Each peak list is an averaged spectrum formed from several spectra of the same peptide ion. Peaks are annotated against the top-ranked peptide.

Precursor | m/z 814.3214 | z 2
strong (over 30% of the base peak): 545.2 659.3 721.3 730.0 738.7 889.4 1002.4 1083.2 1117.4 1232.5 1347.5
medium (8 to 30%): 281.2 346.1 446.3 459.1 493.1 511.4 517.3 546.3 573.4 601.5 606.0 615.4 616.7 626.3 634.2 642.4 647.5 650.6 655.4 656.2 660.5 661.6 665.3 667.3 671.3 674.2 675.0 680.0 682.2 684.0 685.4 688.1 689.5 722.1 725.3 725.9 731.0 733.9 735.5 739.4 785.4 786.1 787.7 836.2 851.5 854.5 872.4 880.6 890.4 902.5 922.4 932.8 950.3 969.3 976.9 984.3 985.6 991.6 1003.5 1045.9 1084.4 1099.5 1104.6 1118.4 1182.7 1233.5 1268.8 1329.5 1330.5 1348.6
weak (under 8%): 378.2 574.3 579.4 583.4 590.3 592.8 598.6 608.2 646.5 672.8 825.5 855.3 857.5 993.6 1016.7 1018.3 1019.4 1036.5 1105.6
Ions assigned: 281.2 y2; 378.2 y3-H2O; 446.3 b4; 493.1 y4-H2O; 517.3 a5; 545.2 b5; 546.3 b5 isotope; 608.2 y5-H2O; 626.3 y5; 659.3 b6; 889.4 b8; 890.4 b8 isotope; 969.3 y8; 1002.4 b9; 1003.5 b9 isotope; 1083.2 y9; 1099.5 b10-H2O; 1117.4 b10; 1118.4 b10 isotope; 1232.5 b11; 1233.5 b11 isotope; 1329.5 b12-H2O; 1330.5 b12-NH3; 1347.5 b12; 1348.6 b12 isotope
Leading candidate: RDSSVNDDLDDDFD
Estimated probability: 99%
Molecular formula: C64H94N18O32
Matched intensity: 41%
From protein: Phosducin-like protein C2A9.09 (SPBC2A9.09, Q9Y7L1)
Residues: 220-233
Residues the ladder does not order: R1-S4, F13-D14

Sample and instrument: The specimen is from Schizosaccharomyces pombe. MS/MS fragmentation: CID. Expect fragment mass errors of up to 0.5 m/z.